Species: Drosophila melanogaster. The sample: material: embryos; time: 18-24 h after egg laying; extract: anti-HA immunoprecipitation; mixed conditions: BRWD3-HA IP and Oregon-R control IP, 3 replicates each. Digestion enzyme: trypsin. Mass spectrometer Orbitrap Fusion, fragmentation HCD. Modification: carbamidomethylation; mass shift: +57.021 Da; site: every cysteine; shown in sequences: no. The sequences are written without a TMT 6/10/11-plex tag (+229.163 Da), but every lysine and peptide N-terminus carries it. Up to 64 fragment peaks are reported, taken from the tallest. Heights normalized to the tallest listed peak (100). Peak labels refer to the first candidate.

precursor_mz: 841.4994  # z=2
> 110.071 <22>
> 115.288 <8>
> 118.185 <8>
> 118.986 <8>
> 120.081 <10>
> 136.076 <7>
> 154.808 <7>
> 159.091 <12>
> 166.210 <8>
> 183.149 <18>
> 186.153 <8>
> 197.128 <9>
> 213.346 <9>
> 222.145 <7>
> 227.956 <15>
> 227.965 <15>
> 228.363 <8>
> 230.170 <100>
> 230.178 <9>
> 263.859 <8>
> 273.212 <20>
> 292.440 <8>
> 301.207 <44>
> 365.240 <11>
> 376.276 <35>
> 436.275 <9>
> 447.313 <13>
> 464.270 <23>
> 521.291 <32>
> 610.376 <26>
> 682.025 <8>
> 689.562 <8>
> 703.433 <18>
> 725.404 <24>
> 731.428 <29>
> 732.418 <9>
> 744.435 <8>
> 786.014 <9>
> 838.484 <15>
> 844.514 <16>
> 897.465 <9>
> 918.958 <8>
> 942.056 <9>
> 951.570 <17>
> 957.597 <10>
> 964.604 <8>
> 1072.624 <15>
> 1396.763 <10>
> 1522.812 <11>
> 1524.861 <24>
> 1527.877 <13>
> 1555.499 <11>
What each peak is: 136.076 is Y immonium, 230.170 is intact tag, 273.212 is a1, 301.207 is b1, 376.276 is y1, 436.275 is a2, 447.313 is y2, 464.270 is b2, 521.291 is b3, 610.376 is y3, 703.433 is a5, 725.404 is y4, 731.428 is b5, 838.484 is y5, 844.514 is b6, 951.570 is y6, 957.597 is b7, 1072.624 is b8
Ranked matches: {"AYGPIIIDYAK": "confident"}
Elemental formula: C75[13C]8H130N14[15N]2O20
Intensity explained: 56%
Protein: Dynein heavy chain, cytoplasmic (Dhc64C, P37276)
Position in protein: 1091-1101
Protein's organism: Drosophila melanogaster
Precursor neutral mass: 1680.984 Da
Residues whose order the peaks leave open: P4-I5